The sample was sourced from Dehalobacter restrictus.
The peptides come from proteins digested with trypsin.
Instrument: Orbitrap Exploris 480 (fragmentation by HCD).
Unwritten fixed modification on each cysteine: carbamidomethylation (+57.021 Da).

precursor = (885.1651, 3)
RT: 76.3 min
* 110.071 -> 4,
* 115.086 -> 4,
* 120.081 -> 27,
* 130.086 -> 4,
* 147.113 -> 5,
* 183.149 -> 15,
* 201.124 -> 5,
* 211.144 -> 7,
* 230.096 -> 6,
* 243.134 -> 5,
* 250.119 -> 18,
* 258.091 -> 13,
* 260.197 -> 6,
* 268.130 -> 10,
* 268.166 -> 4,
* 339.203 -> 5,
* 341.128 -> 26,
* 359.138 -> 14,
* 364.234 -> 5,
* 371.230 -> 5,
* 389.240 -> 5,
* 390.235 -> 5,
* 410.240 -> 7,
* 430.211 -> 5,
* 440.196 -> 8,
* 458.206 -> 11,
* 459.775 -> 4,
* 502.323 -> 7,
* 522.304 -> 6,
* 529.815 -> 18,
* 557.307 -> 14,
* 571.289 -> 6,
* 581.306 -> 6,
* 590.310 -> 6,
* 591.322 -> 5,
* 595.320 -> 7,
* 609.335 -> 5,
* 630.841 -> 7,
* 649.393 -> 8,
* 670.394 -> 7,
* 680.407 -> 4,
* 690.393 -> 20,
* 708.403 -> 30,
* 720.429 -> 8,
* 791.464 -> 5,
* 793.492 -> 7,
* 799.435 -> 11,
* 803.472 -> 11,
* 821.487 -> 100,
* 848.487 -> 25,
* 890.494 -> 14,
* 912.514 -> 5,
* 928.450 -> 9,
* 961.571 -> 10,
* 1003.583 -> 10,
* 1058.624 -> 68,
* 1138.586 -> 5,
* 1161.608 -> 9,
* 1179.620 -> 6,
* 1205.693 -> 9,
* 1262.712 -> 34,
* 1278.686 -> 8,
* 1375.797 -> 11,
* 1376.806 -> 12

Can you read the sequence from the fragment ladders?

A precursor at m/z 885.1651 with charge 3+ means a neutral mass of 2652.473 Da.

y ladder (C-terminus first), start = water + proton (19.018):
y1 147.113: +128.095 = K
y2 260.197: +113.084 = L/I
y3 389.240: +129.043 = E
y4 502.323: +113.083 = L/I
y5 649.393: +147.070 = F
y6 720.429: +71.036 = A
y7 791.464: +71.035 = A
y8 848.487: +57.023 = G
y9 961.571: +113.084 = L/I
y10 1058.624: +97.053 = P
y11 1205.693: +147.069 = F
y12 1262.712: +57.019 = G
y13 1375.797: +113.085 = L/I
From the final y ion to the whole peptide (MH+): 1277.68 = a gap (residues unknown)

In the b series, reading runs from the N-terminus and begins at a proton (1.007):
b? 364.234: +363.227 = a gap (residues unknown)
b? 522.304: +158.070 = a gap that may be A + S, or G + T (this step gives no order)
b? 609.335: +87.031 = S
b? 708.403: +99.068 = V
b? 821.487: +113.084 = L/I
b? 1179.620: +358.133 = a gap (residues unknown)
b? 1278.686: +99.066 = V

So far the sequence reads <363.227><158.070>SVL<358.133>VLGFPLGAAFLELK, with masses in place of the unread parts. Each L may be isoleucine.

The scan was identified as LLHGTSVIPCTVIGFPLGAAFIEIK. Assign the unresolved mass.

- LLH: calculated 363.227, observed 363.227
- GT: calculated 158.069, observed 158.070
- PC(+57.02)T: calculated 358.131, observed 358.133
Peptide mass: 2652.471 Da (calculated).

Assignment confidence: near certain, 99%
Fragment annotation: 110.071 [imm. H], 120.081 [imm. F], 130.086 [y1-NH3], 147.113 [y1], 183.149 [internal IP-CO], 201.124 [internal TV], 211.144 [internal IP], 230.096 [internal PC-CO], 243.134 [internal IE], 258.091 [internal PC], 260.197 [y2], 268.166 [internal PLG], 339.203 [internal PLGA], 341.128 [internal PCT-H2O], 359.138 [internal PCT], 364.234 [b3], 371.230 [y3-H2O], 389.240 [y3], 410.240 [internal PLGAA], 458.206 [internal PCTV], 459.775 [b9 2+], 502.323 [y4], 522.304 [b5], 529.815 [y10 2+], 557.307 [internal PLGAAF], 571.289 [internal PCTVI], 581.306 [b11-H2O 2+], 590.310 [b11 2+], 591.322 [b6-H2O], 609.335 [b6], 630.841 [b12-H2O 2+], 649.393 [y5], 680.407 [a7], 690.393 [b7-H2O], 708.403 [b7], 720.429 [y6], 791.464 [y7], 793.492 [a8], 803.472 [b8-H2O], 821.487 [b8], 848.487 [y8], 961.571 [y9], 1058.624 [y10], 1161.608 [b11-H2O], 1179.620 [b11], 1205.693 [y11], 1262.712 [y12], 1278.686 [b12], 1375.797 [y13], 1376.806 [y13 13C]